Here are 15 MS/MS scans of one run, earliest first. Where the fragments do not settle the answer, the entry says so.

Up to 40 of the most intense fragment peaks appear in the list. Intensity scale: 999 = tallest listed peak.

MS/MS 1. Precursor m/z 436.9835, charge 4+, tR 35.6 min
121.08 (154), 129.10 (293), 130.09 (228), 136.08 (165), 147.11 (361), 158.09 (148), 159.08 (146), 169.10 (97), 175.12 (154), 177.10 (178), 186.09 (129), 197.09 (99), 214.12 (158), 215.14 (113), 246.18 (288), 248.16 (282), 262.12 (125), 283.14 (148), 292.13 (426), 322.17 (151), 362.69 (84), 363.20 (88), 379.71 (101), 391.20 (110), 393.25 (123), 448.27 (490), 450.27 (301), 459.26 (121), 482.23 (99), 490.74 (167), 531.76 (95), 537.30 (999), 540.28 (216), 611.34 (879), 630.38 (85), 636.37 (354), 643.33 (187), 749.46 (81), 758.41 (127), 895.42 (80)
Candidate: VNAAHDKEEIVSGFVK isolated at M+2
ID confidence: 99%
Backbone bonds with an ion: 8 of 15
Fragment annotation: 129.10: y1-18 | 130.09: y1-17 | 147.11: y1 | 197.09: b2-17 | 214.12: b2 | 246.18: y2 | 292.13: int(SGF) | 391.20: int(VSGF) | 393.25: y3 | 450.27: y4 | 537.30: y5 | 636.37: y6 | 749.46: y7

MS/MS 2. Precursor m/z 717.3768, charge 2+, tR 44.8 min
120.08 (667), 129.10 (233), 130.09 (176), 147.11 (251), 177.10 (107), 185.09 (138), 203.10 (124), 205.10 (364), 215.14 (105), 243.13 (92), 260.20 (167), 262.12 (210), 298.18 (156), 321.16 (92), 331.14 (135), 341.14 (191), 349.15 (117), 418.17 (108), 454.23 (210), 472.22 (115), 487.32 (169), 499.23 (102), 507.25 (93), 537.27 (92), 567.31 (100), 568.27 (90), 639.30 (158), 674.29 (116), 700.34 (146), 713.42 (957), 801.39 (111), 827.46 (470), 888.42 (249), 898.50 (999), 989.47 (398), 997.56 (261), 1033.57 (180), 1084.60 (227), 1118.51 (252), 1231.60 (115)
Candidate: FGGSSVANPENIIK isolated at M+1
ID confidence: 99%
Backbone bonds with an ion: 10 of 13; Source protein: Bifunctional aspartate kinase/homoserine dehydrogenase I (thrA, A0ABU7IWQ9)
Fragment annotation: 120.08: imm. F | 129.10: y1-18 | 130.09: y1-17 | 147.11: y1 | 177.10: a2 | 205.10: b2 | 260.20: y2 | 262.12: b3 | 321.16: a4 | 331.14: b4-18 | 341.14: int(NPE) | 349.15: b4 | 418.17: b5-18 | 454.23: int(PENI) | 487.32: y4 | 567.31: int(PENII) | 713.42: y6 | 827.46: y7 | 898.50: y8 | 997.56: y9 | 1084.60: y10

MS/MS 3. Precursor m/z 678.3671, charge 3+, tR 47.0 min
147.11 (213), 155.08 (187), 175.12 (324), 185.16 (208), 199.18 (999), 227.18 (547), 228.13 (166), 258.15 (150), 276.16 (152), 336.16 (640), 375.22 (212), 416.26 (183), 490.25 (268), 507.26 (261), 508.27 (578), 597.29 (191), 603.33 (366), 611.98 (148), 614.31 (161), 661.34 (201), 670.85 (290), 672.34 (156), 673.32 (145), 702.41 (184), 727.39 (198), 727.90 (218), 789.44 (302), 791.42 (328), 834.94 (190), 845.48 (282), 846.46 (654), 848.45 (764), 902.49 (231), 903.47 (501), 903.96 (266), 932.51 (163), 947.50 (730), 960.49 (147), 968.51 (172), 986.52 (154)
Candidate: ILADKTQESVTGSVLDVEK isolated at M+1
ID confidence: 99%
Backbone bonds with an ion: 11 of 18
Fragment annotation: 147.11: y1 | 199.18: a2 | 227.18: b2 | 258.15: y2-18 | 276.16: y2 | 375.22: y3 | 490.25: y4 | 603.33: y5 | 702.41: y6 | 789.44: y7 | 846.46: y8 | 903.47: y17^2 | 947.50: y9 | 968.51: b9-18 | 986.52: b9

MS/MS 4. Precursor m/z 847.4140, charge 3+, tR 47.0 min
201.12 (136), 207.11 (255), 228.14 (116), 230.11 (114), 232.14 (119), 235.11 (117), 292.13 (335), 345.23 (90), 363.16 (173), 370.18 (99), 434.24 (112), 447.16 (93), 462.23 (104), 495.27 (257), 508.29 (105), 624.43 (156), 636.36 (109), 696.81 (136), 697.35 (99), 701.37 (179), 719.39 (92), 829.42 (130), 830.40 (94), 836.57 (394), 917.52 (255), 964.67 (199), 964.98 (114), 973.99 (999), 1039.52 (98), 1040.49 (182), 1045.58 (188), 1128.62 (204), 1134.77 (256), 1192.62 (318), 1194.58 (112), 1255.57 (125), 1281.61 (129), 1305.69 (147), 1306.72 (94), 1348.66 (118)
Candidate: AYGAVMPPIYQTSTYAQTTPGGHK isolated at M+1
ID confidence: 90%
Backbone bonds with an ion: 8 of 23
Fragment annotation: 207.11: a2 | 228.14: int(GAV) | 235.11: b2 | 292.13: b3 | 363.16: b4 | 434.24: a5 | 462.23: b5 | 495.27: y5 | 697.35: y7 | 964.98: y18-18^2 | 973.99: y18^2 | 1039.52: y19^2 | 1348.66: y13

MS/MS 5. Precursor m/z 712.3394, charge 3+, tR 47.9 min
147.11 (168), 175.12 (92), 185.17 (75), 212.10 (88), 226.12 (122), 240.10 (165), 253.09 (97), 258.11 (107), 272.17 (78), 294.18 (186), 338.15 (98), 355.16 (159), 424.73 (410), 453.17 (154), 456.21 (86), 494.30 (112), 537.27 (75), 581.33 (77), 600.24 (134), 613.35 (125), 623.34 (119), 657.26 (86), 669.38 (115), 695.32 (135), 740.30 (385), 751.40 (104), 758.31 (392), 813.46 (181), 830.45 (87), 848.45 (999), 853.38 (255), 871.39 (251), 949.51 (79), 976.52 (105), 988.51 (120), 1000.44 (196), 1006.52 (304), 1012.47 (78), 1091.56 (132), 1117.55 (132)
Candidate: AEHDFGTIEQGTPQETVFK isolated at M+1
ID confidence: 95%
Backbone bonds with an ion: 15 of 18
Fragment annotation: 147.11: y1 | 226.12: int(PQ) | 240.10: int(EQ-18) | 253.09: int(HD) | 258.11: int(EQ) | 294.18: y2 | 338.15: b3 | 355.16: int(PQE) | 424.73: y7^2 | 453.17: b4 | 456.21: int(TPQE) | 494.30: y4 | 600.24: b5 | 623.34: y5 | 657.26: b6 | 740.30: b7-18 | 751.40: y6 | 758.31: b7 | 830.45: y7-18 | 848.45: y7 | 853.38: b8-18 | 871.39: b8 | 949.51: y8 | 988.51: y9-18 | 1000.44: b9 | 1006.52: y9 | 1117.55: y10-17

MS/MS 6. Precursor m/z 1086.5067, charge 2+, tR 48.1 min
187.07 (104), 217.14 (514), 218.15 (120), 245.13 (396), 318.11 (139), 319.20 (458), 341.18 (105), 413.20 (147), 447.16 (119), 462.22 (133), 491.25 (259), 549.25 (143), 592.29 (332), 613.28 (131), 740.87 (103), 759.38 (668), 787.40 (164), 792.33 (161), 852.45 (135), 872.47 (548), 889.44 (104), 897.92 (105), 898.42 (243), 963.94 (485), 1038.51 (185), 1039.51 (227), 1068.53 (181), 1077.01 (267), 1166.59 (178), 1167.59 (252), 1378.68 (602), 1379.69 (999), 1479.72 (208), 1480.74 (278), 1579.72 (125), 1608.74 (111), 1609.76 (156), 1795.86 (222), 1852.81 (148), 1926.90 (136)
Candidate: MIMGEETPDKGEFITGDTAK isolated at M+2
ID confidence: 99%
Backbone bonds with an ion: 11 of 19
Fragment annotation: 217.14: a2 | 218.15: y2 | 245.13: b2 | 318.11: int(MGE) | 319.20: y3 | 341.18: int(PDK) | 447.16: int(MGEE) | 491.25: y5 | 592.29: y6 | 792.33: b7 | 852.45: y8 | 897.92: y17^2 | 898.42: y17^2+i | 1038.51: y10 | 1039.51: y10+i | 1166.59: y11 | 1167.59: y11+i | 1378.68: y13 | 1379.69: y13+i | 1479.72: y14 | 1480.74: y14+i

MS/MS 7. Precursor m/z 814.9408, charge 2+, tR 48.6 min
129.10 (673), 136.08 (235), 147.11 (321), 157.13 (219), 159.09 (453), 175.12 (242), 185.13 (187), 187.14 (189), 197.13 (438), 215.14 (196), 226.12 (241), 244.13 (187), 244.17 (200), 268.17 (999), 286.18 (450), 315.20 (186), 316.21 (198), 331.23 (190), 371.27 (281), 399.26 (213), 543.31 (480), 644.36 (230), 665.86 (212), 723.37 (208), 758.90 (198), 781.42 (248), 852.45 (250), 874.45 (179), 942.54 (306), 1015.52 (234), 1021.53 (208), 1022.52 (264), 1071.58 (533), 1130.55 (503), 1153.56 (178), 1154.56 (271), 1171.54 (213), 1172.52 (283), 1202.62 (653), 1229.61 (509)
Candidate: ITAIVDYAHTPDALK isolated at M+1
ID confidence: 99%
Backbone bonds with an ion: 11 of 14
Fragment annotation: 129.10: y1-18 | 136.08: imm. Y | 147.11: y1 | 157.13: int(AI-28) | 185.13: int(AI) | 187.14: a2 | 197.13: b2-18 | 215.14: b2 | 268.17: b3-18 | 286.18: b3 | 331.23: y3 | 371.27: a4 | 399.26: b4 | 543.31: y5 | 644.36: y6 | 781.42: y7 | 852.45: y8 | 1015.52: y9 | 1130.55: y10 | 1229.61: y11

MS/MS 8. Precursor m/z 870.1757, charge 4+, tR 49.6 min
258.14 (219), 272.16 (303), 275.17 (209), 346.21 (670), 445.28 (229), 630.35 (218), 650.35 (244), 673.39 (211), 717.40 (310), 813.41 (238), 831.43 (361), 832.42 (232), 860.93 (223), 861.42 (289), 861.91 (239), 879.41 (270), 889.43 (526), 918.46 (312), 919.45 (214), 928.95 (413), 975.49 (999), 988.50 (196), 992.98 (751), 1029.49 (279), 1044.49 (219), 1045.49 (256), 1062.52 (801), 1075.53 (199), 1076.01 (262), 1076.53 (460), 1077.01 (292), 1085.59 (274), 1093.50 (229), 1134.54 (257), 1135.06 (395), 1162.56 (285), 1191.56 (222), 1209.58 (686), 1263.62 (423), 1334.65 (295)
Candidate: SKTGIYYTDAN(+0.98)GEDKLVQPSVFSGSNSNAVAQK isolated at M+1
ID confidence: 90%
Backbone bonds with an ion: 16 of 32
Fragment annotation: 258.14: y2-17 | 272.16: int(TGI) | 275.17: y2 | 346.21: y3 | 445.28: y4 | 630.35: y6 | 650.35: b6 | 717.40: y7 | 813.41: b7 | 831.43: y8 | 879.41: b16^2 | 918.46: y9 | 928.95: b17^2 | 975.49: y10 | 992.98: b18^2 | 1029.49: b9 | 1044.49: b30^3 | 1045.49: y11-17 | 1062.52: y11 | 1076.01: b20-18^2 | 1134.54: b21^2 | 1191.56: y12-18 | 1209.58: y12

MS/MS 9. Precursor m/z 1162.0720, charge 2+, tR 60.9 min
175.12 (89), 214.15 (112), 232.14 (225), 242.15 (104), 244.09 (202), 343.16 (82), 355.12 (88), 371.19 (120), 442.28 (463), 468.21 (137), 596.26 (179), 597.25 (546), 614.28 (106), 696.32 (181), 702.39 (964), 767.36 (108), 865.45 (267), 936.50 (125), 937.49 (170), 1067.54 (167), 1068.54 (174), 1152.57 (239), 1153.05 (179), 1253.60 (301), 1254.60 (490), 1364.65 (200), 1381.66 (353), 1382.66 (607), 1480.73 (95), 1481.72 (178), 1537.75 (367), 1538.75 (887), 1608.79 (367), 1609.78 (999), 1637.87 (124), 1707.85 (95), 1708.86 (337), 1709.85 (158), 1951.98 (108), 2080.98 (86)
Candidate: QLENEVAGVQGEMAYPYPIGR isolated at M+2
ID confidence: 99%
Backbone bonds with an ion: 15 of 20
Fragment annotation: 175.12: y1 | 214.15: a2 | 232.14: y2 | 242.15: b2 | 244.09: int(EN) | 343.16: int(NEV) | 371.19: b3 | 442.28: y4 | 468.21: b4-17 | 596.26: b5-18 | 597.25: b5-17 | 614.28: b5 | 696.32: b6-17 | 702.39: y6 | 767.36: b7-17 | 865.45: y7 | 936.50: y8 | 937.49: y8+i | 1067.54: y9 | 1068.54: b10 | 1253.60: y11 | 1254.60: b12 | 1381.66: y12 | 1382.66: y12+i | 1480.73: y13 | 1481.72: y13+i | 1537.75: y14 | 1538.75: y14+i | 1608.79: y15 | 1609.78: y15+i | 1707.85: y16 | 1708.86: y16+i

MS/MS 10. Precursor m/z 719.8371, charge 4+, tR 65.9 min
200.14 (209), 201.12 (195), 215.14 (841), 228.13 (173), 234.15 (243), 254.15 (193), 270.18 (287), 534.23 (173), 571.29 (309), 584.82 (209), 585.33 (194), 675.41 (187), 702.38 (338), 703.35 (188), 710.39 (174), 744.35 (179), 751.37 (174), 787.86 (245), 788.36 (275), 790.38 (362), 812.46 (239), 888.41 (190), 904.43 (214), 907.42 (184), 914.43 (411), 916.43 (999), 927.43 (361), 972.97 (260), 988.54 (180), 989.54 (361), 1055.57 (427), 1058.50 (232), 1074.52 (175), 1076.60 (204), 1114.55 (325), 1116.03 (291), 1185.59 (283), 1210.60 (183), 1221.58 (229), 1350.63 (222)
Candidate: TLANGGMDGNIGTVSHEFFHSWNVER isolated at M+1
ID confidence: 85%
Other candidates: TLAN(+0.98)GGMDGNIGTVSHEFFHSWNVER, 15%
Backbone bonds with an ion: 13 of 25
Fragment annotation (best match): 200.14: int(NI-28) | 201.12: int(TV) | 215.14: b2 | 228.13: int(NI) | 703.35: y5 | 744.35: y11^2 | 787.86: y12^2 | 788.36: y12^2+i | 790.38: y6 | 907.42: y15-18^2 | 916.43: y15^2 | 927.43: y7 | 972.97: y16^2 | 1058.50: y18^2 | 1074.52: y8 | 1116.03: y19^2 | 1221.58: y9 | 1350.63: y10

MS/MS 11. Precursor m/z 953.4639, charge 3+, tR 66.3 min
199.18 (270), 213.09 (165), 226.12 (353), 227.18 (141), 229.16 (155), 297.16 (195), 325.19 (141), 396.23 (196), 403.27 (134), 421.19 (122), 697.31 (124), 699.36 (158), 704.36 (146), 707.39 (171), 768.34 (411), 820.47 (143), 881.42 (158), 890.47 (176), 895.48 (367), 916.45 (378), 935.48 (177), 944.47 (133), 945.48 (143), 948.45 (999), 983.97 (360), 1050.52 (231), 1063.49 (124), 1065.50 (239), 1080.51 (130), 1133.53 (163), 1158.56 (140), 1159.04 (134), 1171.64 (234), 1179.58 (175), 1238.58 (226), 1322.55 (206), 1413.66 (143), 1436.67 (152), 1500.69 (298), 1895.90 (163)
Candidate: IAPDYSGIDEKTESLGMN(+0.98)DIAQVSFR isolated at M+1
ID confidence: 60%
Fragment annotation: 707.39: y6 | 820.47: y7 | 935.48: y8 | 1050.52: y9 | 1238.58: y11

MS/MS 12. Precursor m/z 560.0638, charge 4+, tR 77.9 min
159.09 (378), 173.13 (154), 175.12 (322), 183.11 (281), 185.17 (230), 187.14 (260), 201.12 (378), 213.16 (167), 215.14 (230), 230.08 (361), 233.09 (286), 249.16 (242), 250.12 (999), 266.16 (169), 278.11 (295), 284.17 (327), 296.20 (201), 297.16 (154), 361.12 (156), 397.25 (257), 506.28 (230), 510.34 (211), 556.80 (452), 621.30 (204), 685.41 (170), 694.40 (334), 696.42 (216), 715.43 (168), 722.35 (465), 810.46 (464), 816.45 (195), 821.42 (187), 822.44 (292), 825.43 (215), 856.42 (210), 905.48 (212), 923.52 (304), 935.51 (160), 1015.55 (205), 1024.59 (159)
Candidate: NYLGSINHSLLTINWLLHK isolated at M+1
ID confidence: 90%
Backbone bonds with an ion: 8 of 18
Fragment annotation: 159.09: imm. W | 250.12: a2 | 266.16: y2-18 | 278.11: b2 | 284.17: y2 | 397.25: y3 | 510.34: y4 | 696.42: y5 | 810.46: y6 | 923.52: y16^2 | 1024.59: y8

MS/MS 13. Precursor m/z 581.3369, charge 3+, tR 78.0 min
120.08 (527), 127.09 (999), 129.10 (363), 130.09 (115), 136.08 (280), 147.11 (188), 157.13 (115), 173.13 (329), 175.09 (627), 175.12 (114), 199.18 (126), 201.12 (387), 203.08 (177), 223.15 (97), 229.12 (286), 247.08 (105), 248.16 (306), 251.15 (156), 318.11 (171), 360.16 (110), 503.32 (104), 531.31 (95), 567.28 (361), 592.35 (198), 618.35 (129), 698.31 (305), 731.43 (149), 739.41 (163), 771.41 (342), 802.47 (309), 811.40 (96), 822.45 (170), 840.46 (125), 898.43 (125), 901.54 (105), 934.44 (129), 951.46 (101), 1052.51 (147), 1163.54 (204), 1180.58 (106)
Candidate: HLLIDFTVALDKLDK isolated at M+1
ID confidence: 99%
Backbone bonds with an ion: 9 of 14
Fragment annotation: 120.08: imm. F | 129.10: y1-18 | 130.09: y1-17 | 147.11: y1 | 223.15: a2 | 251.15: b2 | 503.32: y4 | 592.35: b5 | 618.35: y5 | 731.43: y6 | 739.41: b6 | 802.47: y7 | 822.45: b7-18 | 840.46: b7 | 901.54: y8

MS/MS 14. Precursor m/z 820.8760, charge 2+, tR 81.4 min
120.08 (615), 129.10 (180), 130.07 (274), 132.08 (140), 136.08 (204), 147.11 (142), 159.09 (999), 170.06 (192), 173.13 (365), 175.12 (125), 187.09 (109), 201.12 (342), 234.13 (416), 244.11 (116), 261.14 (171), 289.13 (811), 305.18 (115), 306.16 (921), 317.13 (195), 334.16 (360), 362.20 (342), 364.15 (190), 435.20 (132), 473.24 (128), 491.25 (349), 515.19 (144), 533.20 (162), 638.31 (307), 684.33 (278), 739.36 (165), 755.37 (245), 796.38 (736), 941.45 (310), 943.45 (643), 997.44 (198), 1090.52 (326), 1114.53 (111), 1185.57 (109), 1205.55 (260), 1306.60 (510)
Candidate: WFTDFFGTFEGSAK isolated at M+1
ID confidence: 99%
Backbone bonds with an ion: 11 of 13; Source protein: TonB-dependent receptor (V1I91_14010, A0ABU7IW86)
Fragment annotation: 120.08: imm. F | 129.10: y1-18 | 147.11: y1 | 159.09: imm. W | 201.12: y2-17 | 305.18: y3 | 306.16: a2 | 334.16: b2 | 362.20: y4 | 364.15: int(FTD) | 435.20: b3 | 473.24: y5-18 | 491.25: y5 | 638.31: y6 | 739.36: y7 | 796.38: y8 | 943.45: y9 | 1090.52: y10 | 1205.55: y11 | 1306.60: y12

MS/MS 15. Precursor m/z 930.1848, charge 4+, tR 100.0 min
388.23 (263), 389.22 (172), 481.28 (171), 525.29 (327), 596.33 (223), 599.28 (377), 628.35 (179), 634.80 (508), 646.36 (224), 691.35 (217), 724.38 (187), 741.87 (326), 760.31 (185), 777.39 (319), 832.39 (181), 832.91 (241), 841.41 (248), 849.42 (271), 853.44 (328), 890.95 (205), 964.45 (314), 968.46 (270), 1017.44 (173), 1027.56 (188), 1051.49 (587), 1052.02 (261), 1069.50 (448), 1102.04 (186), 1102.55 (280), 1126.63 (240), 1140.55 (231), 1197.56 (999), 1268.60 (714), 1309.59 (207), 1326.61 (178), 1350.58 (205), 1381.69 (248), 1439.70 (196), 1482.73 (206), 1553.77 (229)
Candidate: AWKDDNTWFGEYTGTYVQATLAGATDEQAHAAAR isolated at M+2
ID confidence: 99%
Backbone bonds with an ion: 19 of 33
Fragment annotation: 388.23: y4 | 525.29: y5 | 596.33: y6 | 599.28: y12^2 | 634.80: y13^2 | 691.35: y14^2 | 724.38: y7 | 741.87: y15^2 | 777.39: y16^2 | 832.39: y24^3 | 832.91: y17-17^2 | 841.41: y17^2 | 853.44: y8 | 890.95: y18^2 | 968.46: y9 | 1017.44: b8 | 1051.49: y10-18 | 1069.50: y10 | 1102.04: y22^2 | 1102.55: y22^2+i | 1140.55: y11 | 1197.56: y12 | 1268.60: y13 | 1350.58: b11 | 1381.69: y14 | 1482.73: y15 | 1553.77: y16

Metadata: Derived from Maribacter sp. MAR_2009_72. The sample: strain: MAR_2009_72 (DSM 29384); material: cells; medium: HaHa_100V with 0.3 g/L casamino acids; treatment: galactose; dose: 2 g/L; time: harvest at OD600 0.25. The proteins underwent trypsin digestion. The instrument in this experiment was Q Exactive HF; ions were fragmented by HCD.